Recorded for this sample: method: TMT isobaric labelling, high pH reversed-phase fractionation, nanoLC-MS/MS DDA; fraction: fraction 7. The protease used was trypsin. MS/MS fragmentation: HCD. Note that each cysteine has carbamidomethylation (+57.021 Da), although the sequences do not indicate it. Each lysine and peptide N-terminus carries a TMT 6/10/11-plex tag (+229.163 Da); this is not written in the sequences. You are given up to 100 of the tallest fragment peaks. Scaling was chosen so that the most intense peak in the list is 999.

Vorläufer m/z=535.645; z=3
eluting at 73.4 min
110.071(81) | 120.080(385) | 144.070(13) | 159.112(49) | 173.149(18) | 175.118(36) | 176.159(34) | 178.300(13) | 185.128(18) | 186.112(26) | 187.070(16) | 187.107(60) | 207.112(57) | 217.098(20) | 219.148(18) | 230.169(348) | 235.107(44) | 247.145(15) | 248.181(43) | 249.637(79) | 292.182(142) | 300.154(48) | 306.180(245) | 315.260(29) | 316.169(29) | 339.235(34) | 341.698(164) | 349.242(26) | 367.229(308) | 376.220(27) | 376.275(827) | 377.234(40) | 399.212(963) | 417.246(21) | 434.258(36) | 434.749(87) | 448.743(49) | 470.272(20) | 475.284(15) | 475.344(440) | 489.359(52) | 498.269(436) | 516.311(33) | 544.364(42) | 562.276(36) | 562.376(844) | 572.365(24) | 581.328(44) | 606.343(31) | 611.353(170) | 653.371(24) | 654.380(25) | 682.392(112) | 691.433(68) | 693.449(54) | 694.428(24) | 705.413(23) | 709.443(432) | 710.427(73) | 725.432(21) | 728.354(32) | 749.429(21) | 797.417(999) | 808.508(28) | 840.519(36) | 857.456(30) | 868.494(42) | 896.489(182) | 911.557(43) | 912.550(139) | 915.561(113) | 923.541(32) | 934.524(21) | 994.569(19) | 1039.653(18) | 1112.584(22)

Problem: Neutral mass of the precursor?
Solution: A neutral mass of 1603.913 Da follows from (m/z − 1.00728) × 3.

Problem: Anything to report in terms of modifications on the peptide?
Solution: No, none.

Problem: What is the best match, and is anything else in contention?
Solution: HMLADVFSVK
Estimated probability: 0.99

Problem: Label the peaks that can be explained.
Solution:
mz,ion
110.07,imm H
120.08,imm F
159.11,internal SV-CO
185.13,internal LA
187.07,internal AD
187.11,internal SV
207.11,internal FS-CO
217.10,internal FS-H2O
219.15,internal VF-CO
230.17,whole tag
235.11,internal FS
247.15,internal VF
249.64,b2++
300.15,internal LAD
306.18,b3++
316.17,internal MLA
339.24,a1+
341.70,b4++
367.23,b1+
376.28,y1+
399.21,b5++
448.74,b6++
470.27,a2+
475.34,y2+
498.27,b2+
544.36,y3-H2O+
562.38,y3+
611.35,b3+
682.39,b4+
691.43,y4-H2O+
709.44,y4+
797.42,b5+
808.51,y5+
868.49,a6+
896.49,b6+
923.54,y6+
994.57,y7+
1112.58,b8-H2O+

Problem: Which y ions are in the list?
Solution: y1, y2, y3, y4, y5, y6 and y7.

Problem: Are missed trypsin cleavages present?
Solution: Zero missed sites.

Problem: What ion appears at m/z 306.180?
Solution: The peak at m/z 306.180 is b3++: the first 3 residues (HML), charge 2+.

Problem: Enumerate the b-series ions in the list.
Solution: b1, b2, b3, b4, b5 and b6.